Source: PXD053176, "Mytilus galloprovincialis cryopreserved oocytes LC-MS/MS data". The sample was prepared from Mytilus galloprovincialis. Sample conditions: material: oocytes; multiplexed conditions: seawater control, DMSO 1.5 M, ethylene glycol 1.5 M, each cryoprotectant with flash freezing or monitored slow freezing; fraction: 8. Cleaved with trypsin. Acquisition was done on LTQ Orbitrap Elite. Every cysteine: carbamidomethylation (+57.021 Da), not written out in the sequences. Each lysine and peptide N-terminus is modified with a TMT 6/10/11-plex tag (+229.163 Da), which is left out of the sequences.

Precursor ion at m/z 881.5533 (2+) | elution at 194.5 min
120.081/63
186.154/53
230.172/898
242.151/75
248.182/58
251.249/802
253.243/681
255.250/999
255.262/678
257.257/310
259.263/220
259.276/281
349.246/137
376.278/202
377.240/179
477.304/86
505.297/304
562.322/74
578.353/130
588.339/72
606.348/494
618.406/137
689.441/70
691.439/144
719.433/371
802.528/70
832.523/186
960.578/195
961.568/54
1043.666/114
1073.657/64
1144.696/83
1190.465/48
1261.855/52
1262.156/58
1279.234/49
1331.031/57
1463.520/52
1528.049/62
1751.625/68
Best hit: FQTIIQLALEK, 99%
Modified residues: only the fixed ones; Formula: C77[13C]8H142N16[15N]2O21; Theoretical neutral mass: 1761.0806 Da; Error: +6.5 ppm; Bonds covered: 9 of 10; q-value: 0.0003; Protein match: Ferritin (MGAL_10B013993, A0A8B6GD66)
Interpreted peaks:
tag ion 230.172
b3 606.348
b4 719.433
b2 505.297
y1 376.278
b6 960.578
b5 832.523
b1 377.240
a4 691.439
a1 349.246
y3 618.406
a3 578.353
y7 1043.666
a2 477.304
b8 1144.696
b3-H2O 588.339
y5 802.528
y4 689.441
b7 1073.657
imm(F) 120.081